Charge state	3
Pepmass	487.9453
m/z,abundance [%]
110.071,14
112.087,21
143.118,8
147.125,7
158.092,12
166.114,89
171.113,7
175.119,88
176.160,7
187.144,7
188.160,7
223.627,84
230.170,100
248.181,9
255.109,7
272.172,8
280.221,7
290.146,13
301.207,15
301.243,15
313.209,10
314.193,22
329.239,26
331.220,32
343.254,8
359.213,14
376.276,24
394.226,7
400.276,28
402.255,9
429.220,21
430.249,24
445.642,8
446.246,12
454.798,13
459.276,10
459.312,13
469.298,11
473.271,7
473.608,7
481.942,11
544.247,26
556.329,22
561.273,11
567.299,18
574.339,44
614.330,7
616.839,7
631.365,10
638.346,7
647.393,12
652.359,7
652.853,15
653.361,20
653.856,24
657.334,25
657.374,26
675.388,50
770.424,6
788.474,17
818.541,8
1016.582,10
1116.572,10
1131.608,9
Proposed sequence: [TMT6plex]-VASSTLLDDRR
Confidence: 0.99
Runners-up: none
Modified residues: a TMT 6/10/11-plex tag on the N-terminus
Mass error: -0.6 ppm
Share of listed intensity explained: 72%
Bonds covered: 9 of 10
Protein: General vesicular transport factor p115 (Uso1, P41542)
Taxon: Rattus norvegicus
Measured neutral mass: 1460.814 Da
Peak labels: {"112.087": "Imm-R-17", "158.092": "y1-17", "166.114": "y2^2+", "175.119": "y1", "223.627": "y3^2+", "230.170": "intact tag", "301.243": "a1", "313.209": "y2-18", "314.193": "y2-17", "329.239": "b1", "331.220": "y2", "394.226": "y6^2+", "400.276": "b2", "429.220": "y3-17", "446.246": "y3", "459.312": "a3", "469.298": "b3-18", "481.942": "precursor-18^3+", "544.247": "y4-17", "556.329": "b4-18", "561.273": "y4", "567.299": "y10^2+", "574.339": "b4", "647.393": "a5", "657.334": "y5-17", "657.374": "b5-18", "675.388": "b5", "788.474": "b6", "1016.582": "b8", "1116.572": "y10-17", "1131.608": "b9"}

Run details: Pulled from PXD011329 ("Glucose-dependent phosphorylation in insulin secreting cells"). The specimen is from Rattus norvegicus. The sample: strain: INS-1E; material: cell lysate; medium: Krebs-Ringer bicarbonate HEPES buffer; multiplexed conditions: high glucose 16.7 mM and low glucose 2.5 mM at 5, 30 and 60 min. Digestion protease: trypsin. For these measurements the instrument was LTQ Orbitrap Elite.